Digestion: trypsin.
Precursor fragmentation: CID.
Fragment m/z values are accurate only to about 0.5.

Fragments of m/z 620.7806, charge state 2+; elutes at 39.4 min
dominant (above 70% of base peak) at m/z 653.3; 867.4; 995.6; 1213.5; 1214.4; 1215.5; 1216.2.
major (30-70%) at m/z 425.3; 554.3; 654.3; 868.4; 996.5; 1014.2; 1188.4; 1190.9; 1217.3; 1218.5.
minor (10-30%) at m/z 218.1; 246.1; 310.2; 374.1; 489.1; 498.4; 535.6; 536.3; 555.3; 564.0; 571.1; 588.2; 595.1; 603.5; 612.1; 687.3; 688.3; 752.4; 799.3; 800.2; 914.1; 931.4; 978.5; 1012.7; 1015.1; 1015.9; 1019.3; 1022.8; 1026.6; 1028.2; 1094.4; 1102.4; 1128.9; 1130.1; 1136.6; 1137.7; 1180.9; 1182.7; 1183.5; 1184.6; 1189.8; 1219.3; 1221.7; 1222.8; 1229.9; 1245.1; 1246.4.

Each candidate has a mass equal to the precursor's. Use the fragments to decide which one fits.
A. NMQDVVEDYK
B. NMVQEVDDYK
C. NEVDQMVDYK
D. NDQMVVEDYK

Answer: A
b and y ions matched: 16 for A, 8 for B, 5 for C and 11 for D.

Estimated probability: 99%
Identified fragments: 310.2 y2; 425.3 y3; 554.3 y4; 653.3 y5; 752.4 y6; 867.4 y7; 995.6 y8; 498.4 y8++; 564.0 y9++; 246.1 b2; 374.1 b3; 489.1 b4; 588.2 b5; 687.3 b6; 931.4 b8; 1094.4 b9; 536.3 y4-H2O; 978.5 y8-NH3; 799.3 b7-NH3; 218.1 a2; 612.1 parent-H2O++; 555.3 y4 M+1; 654.3 y5 M+1; 688.3 b6 M+1; 868.4 y7 M+1; 996.5 y8 M+1